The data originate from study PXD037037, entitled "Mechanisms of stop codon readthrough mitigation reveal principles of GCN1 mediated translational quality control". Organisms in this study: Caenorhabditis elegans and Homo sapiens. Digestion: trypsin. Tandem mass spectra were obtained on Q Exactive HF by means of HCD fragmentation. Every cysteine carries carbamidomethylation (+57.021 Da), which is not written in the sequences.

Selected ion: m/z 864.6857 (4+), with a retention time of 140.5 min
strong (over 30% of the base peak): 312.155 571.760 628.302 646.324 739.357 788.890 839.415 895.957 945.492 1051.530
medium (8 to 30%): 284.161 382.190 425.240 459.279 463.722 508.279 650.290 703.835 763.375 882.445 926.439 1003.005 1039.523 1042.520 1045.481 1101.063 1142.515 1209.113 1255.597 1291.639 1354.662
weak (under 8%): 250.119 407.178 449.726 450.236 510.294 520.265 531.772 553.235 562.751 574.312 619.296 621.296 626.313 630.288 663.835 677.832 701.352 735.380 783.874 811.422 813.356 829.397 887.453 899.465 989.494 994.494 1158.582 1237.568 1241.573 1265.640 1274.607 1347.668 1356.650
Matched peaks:
ion	m/z
y(3) +QRR	459.279
y(4) +D	574.312
y(7) +PVE	899.465
y(7) 2+	450.236
y(8) 2+ +Y	531.772
y(10) +TQ	1291.639
y(10) 2+	646.324
y(11) 2+ +D	703.835
y(12) 2+ +A	739.357
y(13) 2+ +V	788.890
y(14) 2+ +T	839.415
y(15) 2+ +L	895.957
y(16) 2+ +V	945.492
y(17) 2+ +D	1003.005
y(18) 2+ +P	1051.530
y(18) 3+	701.352
y(19) 2+ +V	1101.063
y(20) 2+ +D	1158.582
y(21) 2+ +T	1209.113
y(22) 2+ +L	1265.640
b(6)	626.313
b(7) +H	763.375
b(7) 2+	382.190
b(8) +Y	926.439
b(8) 2+	463.722
b(9) +L	1039.523
b(9) 2+	520.265
b(11) +TD	1255.597
b(11) 2+	628.302
b(12) +V	1354.662
b(12) 2+	677.832
b(14) 2+ +PD	783.874
y(7)-NH3	882.445
y(10)-NH3	1274.607
y(17)-NH3 2+	994.494
y(18)-H2O 2+	1042.520
b(11)-H2O 2+	619.296
a(7)	735.380
int(DVP)	312.155
int(PDVL)	425.240
int(PTENAH)	650.290
Leading candidate: LPTENAHYLTDVPDVLTVADTQYPVEDQRR (very high)
Explained intensity: 82% | Protein's organism: Caenorhabditis elegans